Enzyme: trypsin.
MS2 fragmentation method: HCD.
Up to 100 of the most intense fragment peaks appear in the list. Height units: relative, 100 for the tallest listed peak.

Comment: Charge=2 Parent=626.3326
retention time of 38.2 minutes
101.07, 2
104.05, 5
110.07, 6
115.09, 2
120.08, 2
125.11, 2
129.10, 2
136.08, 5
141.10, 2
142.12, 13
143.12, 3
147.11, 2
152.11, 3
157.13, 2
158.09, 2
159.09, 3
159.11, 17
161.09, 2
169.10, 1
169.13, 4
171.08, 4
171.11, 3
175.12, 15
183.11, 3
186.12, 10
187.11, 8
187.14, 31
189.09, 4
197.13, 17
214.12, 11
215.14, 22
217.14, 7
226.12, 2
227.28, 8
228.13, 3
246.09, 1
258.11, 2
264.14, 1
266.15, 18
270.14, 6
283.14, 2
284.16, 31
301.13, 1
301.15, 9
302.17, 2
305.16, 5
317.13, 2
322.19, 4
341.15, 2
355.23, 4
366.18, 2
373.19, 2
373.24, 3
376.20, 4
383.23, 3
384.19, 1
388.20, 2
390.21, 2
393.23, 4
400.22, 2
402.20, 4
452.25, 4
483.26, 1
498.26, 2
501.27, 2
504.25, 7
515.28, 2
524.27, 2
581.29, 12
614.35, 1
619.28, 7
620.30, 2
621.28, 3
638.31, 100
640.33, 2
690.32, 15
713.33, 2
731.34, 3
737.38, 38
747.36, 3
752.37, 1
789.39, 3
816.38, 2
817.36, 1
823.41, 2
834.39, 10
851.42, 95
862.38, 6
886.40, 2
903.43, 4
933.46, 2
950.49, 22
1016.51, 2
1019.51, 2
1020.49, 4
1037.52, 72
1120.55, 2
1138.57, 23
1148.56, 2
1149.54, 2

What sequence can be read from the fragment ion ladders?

Precursor record: m/z 626.3326 | charge 2+ | neutral mass 1250.651 Da.

In the y series, reading runs from the C-terminus and begins at water plus a proton (19.018):
y1 175.12: +156.10 = R
y2 322.19: +147.07 = F
y3 393.23: +71.04 = A
y4 524.27: +131.04 = M
y5 581.29: +57.02 = G
y6 638.31: +57.02 = G
y7 737.38: +99.07 = V
y8 851.42: +114.04 = N
y9 950.49: +99.07 = V
y10 1037.52: +87.03 = S
y11 1138.57: +101.05 = T
Intact peptide (MH+) less the final y ion: 113.09 = L/I

In the b series, reading runs from the N-terminus and begins at a proton (1.007):
b2 215.14: +214.13 = a gap that fits L/I + T (order open)
b3 302.17: +87.03 = S
b5 515.28: +213.11 = a gap that fits G + R, or N + V (order open)
b6 614.35: +99.07 = V

The matched sequence, ITSVNVGGMAFR, has a theoretical mass of 1250.644 Da. Caveat: nothing in these steps tells L from I.

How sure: firm, 99%
What each peak is:
* 175.12 = y1 +R
* 322.19 = y2 +F
* 393.23 = y3 +A
* 524.27 = y4 +M
* 581.29 = y5 +G
* 638.31 = y6 +G
* 737.38 = y7 +V
* 851.42 = y8 +N
* 950.49 = y9 +V
* 1037.52 = y10 +S
* 1138.57 = y11 +T
* 215.14 = b2 +IT
* 302.17 = b3 +S
* 515.28 = b5 +VN
* 614.35 = b6 +V
* 158.09 = y1-NH3
* 305.16 = y2-NH3
* 376.20 = y3-NH3
* 621.28 = y6-NH3
* 834.39 = y8-NH3
* 933.46 = y9-NH3
* 1019.51 = y10-H2O
* 1020.49 = y10-NH3
* 1120.55 = y11-H2O
* 197.13 = b2-H2O
* 284.16 = b3-H2O
* 383.23 = b4-H2O
* 498.26 = b5-NH3
* 187.14 = a2
* 159.11 = internal SV-CO
* 161.09 = internal TS-CO
* 169.10 = internal SV-H2O
* 171.08 = internal TS-H2O
* 186.12 = internal VN-CO
* 187.11 = internal SV
* 189.09 = internal TS
* 214.12 = internal VN
* 246.09 = internal GGM
* 283.14 = internal SVN-H2O
* 301.15 = internal SVN
* 317.13 = internal GGMA
* 400.22 = internal SVNV
* 402.20 = internal TSVN
* 104.05 = Imm-M
* 120.08 = Imm-F
Apparently also in the isolation window: MIQEQTMLNVADNSGAR (3+), giving b3 373.19, y4 390.21, y5 504.25, y6 619.28, y7 690.32, b6 731.34, y8 789.39, b7 862.38, y9 903.43, y10 1016.51